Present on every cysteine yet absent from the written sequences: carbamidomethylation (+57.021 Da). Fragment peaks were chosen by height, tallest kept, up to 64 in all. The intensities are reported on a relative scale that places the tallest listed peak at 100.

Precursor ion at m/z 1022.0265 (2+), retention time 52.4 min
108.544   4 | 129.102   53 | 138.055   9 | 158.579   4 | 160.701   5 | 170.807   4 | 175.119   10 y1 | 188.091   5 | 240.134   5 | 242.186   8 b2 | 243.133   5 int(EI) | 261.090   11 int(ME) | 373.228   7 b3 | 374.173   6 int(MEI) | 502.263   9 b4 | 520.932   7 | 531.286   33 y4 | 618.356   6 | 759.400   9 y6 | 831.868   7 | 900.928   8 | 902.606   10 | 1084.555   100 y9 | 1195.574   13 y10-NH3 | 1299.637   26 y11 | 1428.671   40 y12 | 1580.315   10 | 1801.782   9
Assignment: LKMEIESQPVELDQVER
Confidence in the match: 99%
Also possible: none close
Modifications: none
Monoisotopic mass: 2042.0354 Da
Precursor mass error: +1.5 ppm
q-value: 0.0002

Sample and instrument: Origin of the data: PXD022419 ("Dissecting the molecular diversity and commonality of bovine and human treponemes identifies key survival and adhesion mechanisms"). Recorded for this sample: material: cell pellet. Proteins were digested with trypsin. MS/MS acquired on Q Exactive.